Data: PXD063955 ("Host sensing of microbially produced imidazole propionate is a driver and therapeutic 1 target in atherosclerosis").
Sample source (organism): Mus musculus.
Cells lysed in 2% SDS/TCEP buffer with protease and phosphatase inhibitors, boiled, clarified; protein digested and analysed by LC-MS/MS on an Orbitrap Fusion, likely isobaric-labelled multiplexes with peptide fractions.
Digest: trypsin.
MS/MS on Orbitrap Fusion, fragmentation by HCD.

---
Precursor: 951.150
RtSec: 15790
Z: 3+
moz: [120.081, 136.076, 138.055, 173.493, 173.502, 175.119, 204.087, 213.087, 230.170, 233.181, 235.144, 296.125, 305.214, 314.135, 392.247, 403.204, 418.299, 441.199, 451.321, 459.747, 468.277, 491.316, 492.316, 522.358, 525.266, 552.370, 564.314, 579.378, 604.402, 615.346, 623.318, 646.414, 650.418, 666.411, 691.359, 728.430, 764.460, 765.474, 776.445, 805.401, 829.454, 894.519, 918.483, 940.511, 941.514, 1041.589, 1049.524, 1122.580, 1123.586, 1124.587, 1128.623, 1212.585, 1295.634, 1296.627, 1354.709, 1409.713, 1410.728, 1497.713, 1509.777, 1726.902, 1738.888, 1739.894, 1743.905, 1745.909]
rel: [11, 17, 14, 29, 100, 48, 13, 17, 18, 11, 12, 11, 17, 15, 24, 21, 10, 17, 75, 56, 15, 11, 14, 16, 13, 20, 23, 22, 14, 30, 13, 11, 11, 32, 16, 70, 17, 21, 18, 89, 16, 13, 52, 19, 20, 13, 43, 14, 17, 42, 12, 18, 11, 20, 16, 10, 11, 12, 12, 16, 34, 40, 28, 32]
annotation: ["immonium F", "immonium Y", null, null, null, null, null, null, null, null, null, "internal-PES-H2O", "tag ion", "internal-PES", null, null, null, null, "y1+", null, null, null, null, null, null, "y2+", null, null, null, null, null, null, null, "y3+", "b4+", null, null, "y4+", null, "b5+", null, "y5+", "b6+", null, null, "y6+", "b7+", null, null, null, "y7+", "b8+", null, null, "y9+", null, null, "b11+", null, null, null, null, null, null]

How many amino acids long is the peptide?
Residues: 20.

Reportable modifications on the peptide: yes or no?
Yes, as follows: a TMTpro tag on the N-terminus and a TMTpro tag on K20.

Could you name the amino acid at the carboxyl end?
Lysine, symbol K.

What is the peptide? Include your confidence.
[+304.2071]-ADAENLMYVADPESFEVNTK[+304.2071]
Estimated probability: 0.99
Lower-ranked matches: nothing close

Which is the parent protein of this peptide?
Protein ECT2 (Ect2, Q07139), residues 798 to 817.

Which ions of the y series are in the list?
y1, y2, y3, y4, y5, y6, y7 and y9.